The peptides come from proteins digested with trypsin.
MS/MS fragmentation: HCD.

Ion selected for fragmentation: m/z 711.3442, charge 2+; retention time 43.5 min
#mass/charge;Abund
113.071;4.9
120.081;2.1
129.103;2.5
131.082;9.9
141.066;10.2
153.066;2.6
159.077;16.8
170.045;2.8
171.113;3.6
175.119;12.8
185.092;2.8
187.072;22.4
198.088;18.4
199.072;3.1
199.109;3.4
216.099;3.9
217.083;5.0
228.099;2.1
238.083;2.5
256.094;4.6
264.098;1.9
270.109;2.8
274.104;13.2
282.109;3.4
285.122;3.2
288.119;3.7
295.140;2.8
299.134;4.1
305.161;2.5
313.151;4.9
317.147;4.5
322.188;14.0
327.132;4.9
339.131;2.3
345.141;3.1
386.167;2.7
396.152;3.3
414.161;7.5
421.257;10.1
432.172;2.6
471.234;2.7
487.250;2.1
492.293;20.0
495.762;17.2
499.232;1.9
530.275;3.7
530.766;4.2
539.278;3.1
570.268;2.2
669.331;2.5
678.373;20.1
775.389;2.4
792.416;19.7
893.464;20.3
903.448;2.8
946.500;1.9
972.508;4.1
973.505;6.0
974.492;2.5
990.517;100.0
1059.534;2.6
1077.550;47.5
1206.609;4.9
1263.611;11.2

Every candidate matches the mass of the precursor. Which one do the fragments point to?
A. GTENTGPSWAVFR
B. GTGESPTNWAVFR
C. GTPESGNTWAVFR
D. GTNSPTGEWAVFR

B. b and y ions matched: 8 for A, 16 for B, 8 for C and 7 for D.

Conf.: 0.99
Labelled peaks:
990.517: y8
1077.550: y9
187.072: int. GE
893.464: y7
678.373: y5
492.293: y4
792.416: y6
198.088: b3-18
495.762: y8^2
159.077: b2
322.188: y2
274.104: int. GES
175.119: y1
1263.611: y11
141.066: b2-18
421.257: y3
131.082: a2
414.161: b5-18
217.083: int. ES
313.151: int. PTN
327.132: b4-18
256.094: int. GES-18
317.147: a4
530.766: y9-17^2
972.508: y8-18
216.099: b3
288.119: int. TGE
530.275: y9-18^2
171.113: int. AV
199.109: int. PT
539.278: y9^2
345.141: b4
199.072: int. ES-18
270.109: int. TGE-18
185.092: int. SP
295.140: int. PTN-18
471.234: int. NWAV
432.172: b5
1059.534: y9-18
305.161: y2-17
775.389: y6-17
570.268: int. PTNWA
487.250: y8-17^2
120.081: F immonium
499.232: int. PTNW